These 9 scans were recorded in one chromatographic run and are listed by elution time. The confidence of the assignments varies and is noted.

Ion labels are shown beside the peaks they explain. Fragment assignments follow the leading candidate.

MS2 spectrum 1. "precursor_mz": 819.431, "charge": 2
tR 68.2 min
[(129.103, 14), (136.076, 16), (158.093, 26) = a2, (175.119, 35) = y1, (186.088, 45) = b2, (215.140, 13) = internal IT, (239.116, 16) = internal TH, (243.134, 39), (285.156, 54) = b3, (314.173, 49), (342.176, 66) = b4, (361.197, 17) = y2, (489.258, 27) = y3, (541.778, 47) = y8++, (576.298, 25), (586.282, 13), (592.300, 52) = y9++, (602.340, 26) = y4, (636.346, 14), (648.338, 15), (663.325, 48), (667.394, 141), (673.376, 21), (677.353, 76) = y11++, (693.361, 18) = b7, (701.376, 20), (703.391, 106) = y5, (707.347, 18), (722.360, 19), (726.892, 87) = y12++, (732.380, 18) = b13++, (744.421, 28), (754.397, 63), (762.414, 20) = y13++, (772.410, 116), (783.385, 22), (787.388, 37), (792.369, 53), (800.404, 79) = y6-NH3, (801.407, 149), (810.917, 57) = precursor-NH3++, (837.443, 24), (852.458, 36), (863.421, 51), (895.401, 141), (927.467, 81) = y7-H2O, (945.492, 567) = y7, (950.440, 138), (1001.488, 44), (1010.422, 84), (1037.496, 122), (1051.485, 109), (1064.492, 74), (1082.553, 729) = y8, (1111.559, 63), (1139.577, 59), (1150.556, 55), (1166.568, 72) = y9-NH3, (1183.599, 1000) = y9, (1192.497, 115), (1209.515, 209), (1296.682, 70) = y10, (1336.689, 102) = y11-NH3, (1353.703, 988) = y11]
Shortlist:
1) NAVGITHQNTLQWR, 99%
PTMs: none | Monoisotopic mass: 1636.8434 Da | Explained intensity: 67% | Protein match: Micronemal protein 1 (MIC1, O00834) | Taxon: Toxoplasma gondii | Stretches of unproven order: Q8-N9
Probable second peptide in the scan: RQPYGVAPNAGYQTSAESWGTGR (3+, m/z 818.39): 663.325 = y6, 701.376 = b6, 772.410 = b7, 792.369 = y7, 950.440 = y9, 1051.485 = y10, 1111.559 = b11

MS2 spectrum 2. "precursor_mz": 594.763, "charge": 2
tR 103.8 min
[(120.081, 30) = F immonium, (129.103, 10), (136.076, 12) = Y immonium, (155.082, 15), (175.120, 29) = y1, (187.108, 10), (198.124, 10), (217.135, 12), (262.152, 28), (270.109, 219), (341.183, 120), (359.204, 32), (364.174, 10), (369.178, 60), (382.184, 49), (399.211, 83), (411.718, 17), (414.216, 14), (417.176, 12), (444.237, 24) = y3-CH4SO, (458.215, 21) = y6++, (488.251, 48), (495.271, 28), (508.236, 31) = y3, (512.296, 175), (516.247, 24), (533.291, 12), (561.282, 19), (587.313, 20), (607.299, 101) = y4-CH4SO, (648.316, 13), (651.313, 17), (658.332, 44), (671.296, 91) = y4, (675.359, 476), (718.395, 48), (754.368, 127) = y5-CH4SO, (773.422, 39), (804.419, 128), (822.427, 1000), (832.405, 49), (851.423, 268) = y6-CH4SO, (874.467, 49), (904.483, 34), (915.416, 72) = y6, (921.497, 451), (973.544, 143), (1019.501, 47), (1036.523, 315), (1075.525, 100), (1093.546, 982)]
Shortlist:
1) SADPFYWM[Oxidation]R, 90%
PTMs: oxidation on M8 | Monoisotopic mass: 1187.5070 Da | Explained intensity: 14% | Stretches of unproven order: S1-D3, P4-F5, W7-M8

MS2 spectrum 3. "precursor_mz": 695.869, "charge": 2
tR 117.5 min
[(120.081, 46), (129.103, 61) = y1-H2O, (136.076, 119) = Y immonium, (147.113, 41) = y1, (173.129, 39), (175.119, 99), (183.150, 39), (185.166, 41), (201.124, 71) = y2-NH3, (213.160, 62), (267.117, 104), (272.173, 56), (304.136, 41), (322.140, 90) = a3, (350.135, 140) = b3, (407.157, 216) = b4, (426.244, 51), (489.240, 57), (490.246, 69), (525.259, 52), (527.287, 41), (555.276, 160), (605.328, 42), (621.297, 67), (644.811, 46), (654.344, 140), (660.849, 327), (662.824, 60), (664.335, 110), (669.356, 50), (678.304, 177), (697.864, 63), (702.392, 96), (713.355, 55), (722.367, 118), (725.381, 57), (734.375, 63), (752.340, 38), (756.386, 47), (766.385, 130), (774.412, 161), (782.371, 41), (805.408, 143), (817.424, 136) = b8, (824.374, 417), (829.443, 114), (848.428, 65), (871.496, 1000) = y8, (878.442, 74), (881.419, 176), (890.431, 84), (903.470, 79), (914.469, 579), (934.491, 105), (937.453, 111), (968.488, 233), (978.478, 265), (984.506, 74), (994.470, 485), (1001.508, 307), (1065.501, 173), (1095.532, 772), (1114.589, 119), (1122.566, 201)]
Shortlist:
1) [Acetyl]-SGYGLPISQEVAK, 70%
2) VLLSPDYLPAM[Oxidation]R, 10%
The evidence is split between these peptides.

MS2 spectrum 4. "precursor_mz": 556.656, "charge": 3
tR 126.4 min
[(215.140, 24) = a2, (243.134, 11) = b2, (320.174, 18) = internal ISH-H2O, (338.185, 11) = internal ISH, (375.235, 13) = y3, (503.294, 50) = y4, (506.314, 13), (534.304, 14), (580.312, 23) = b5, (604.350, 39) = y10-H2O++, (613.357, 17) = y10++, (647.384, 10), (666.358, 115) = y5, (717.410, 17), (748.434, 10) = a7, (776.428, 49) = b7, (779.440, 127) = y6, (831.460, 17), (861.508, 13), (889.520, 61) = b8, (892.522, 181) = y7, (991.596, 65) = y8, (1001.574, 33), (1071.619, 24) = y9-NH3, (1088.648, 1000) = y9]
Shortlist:
1) LEISHPVILYQTVR, 99%
PTMs: none | Monoisotopic mass: 1666.9406 Da | Explained intensity: 94% | Stretches of unproven order: L1-E2, I3-S4, T12-R14

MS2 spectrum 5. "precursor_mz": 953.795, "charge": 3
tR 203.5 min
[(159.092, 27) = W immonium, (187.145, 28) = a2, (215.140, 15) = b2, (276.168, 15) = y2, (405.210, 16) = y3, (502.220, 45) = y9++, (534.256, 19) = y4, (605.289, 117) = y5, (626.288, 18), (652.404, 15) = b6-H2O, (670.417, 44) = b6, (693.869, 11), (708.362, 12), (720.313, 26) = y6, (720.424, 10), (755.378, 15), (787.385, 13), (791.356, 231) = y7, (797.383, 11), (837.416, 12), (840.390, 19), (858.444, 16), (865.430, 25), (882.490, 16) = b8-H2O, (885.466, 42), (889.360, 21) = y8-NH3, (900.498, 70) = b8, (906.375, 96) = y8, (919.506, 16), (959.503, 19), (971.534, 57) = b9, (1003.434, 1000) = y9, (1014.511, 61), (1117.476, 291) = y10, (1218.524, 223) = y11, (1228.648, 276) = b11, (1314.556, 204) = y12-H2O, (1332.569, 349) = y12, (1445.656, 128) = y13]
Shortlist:
1) TILDKVTEAQEWLNTNPDADAEETR, 99%
PTMs: none | Monoisotopic mass: 2858.3570 Da | Explained intensity: 92% | Protein match: Chaperonin protein BiP (BN1205_095730, A0A0F7V8D8) | Taxon: Toxoplasma gondii | Stretches of unproven order: T1-I2, L3-V6, T7-E8, Q10-E11, T24-R25

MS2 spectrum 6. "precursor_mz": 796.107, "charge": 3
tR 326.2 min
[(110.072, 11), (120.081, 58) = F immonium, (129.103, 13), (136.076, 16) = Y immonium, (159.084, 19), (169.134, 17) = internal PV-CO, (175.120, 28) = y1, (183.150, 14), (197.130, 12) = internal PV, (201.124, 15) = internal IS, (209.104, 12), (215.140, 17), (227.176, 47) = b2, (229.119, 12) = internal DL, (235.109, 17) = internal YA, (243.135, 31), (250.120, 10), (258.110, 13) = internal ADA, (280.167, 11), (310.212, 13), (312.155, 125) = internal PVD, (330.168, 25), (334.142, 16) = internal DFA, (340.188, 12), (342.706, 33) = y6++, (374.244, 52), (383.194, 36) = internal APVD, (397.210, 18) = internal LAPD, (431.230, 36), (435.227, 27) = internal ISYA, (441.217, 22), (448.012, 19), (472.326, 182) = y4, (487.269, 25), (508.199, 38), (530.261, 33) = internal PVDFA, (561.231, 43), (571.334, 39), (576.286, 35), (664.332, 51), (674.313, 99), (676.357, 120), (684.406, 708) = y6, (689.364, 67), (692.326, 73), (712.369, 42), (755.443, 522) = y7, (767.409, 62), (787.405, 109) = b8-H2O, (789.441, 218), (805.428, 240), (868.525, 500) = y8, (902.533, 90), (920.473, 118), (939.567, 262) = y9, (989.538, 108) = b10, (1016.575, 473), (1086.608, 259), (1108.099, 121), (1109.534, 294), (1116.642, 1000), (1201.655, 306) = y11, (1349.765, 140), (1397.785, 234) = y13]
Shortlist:
1) IISYADAALAPVDFALAPDLAIR, 90%
PTMs: none | Monoisotopic mass: 2385.2944 Da | Explained intensity: 47% | Protein match: Acetyil CoA acetyltransferase/thiolase,putative (BN1205_042320, B9Q2W7) | Taxon: Toxoplasma gondii | Stretches of unproven order: S3-A10, P11-V12, D13-F14, P18-D19, L20-I22

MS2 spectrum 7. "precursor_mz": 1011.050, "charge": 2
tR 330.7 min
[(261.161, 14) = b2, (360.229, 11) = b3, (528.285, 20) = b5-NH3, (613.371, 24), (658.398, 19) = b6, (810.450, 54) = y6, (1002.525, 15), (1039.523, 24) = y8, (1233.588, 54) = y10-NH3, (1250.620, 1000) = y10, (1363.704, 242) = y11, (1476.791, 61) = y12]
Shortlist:
1) LFVANLLPNNDELFVFR, 90%
PTMs: none | Monoisotopic mass: 2020.0782 Da | Explained intensity: 97% | Protein match: Non-specific serine/threonine protein kinase (BN1205_015350, B9Q562) | Taxon: Toxoplasma gondii | Stretches of unproven order: L1-F2, A4-N5, P8-N9, N10-D11, E12-R17

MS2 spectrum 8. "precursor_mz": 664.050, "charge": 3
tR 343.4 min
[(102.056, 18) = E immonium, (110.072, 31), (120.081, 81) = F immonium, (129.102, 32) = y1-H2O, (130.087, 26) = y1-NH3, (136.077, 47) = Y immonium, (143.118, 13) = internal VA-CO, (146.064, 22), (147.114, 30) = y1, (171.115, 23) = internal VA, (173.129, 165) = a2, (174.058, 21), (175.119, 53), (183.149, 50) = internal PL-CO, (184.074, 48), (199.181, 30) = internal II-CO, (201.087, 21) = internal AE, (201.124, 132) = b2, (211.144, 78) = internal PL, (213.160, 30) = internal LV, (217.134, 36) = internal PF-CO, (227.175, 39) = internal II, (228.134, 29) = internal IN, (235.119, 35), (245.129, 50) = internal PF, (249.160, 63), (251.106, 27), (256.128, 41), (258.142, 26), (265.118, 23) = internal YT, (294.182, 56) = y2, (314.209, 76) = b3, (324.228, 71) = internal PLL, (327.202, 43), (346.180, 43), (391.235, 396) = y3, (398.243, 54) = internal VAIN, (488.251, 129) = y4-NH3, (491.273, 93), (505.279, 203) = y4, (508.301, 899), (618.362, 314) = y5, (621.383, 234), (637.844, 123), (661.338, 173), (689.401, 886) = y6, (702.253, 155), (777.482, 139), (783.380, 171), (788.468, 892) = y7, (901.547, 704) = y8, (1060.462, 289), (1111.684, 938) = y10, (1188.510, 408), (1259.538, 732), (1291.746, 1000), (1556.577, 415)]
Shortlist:
1) SIIYTTAEPLLVAINPFK, 99%
PTMs: none | Monoisotopic mass: 1989.1187 Da | Explained intensity: 52% | Protein match: Myosin-B/C (O00936) | Taxon: Toxoplasma gondii | Stretches of unproven order: S1-I2, Y4-E8, P9-L10

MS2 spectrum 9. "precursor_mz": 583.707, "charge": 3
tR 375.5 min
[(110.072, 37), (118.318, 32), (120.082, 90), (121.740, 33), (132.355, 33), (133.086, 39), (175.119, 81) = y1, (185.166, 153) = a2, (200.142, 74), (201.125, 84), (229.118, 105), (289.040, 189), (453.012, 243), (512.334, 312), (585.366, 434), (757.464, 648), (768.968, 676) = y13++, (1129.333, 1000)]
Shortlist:
1) LVVDLLTLLDLPLRR, 60%

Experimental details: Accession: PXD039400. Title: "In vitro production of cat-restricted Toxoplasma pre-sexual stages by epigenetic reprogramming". The study's record names Homo sapiens and Toxoplasma gondii RH. Infected human fibroblasts were lysed in cell lysis buffer. Proteins were stacked on a NuPAGE gel and digested in-gel with trypsin. NanoLC-MS/MS used a 200 cm µPAC column, a 360-min gradient and a Q Exactive HF. Recorded for this sample: strain: RH AP2XII-1 mAID / AP2XI-2 mAID; material: infected human foreskin fibroblast cells; genotype: AP2XII-1 and AP2XI-2 conditional double knockdown (auxin-inducible degron); treatment: indole-3-acetic acid (AP2 depletion); time: 48 h; medium: DMEM with 10% fetal bovine serum. Digestion: trypsin. Acquired on Q Exactive HF.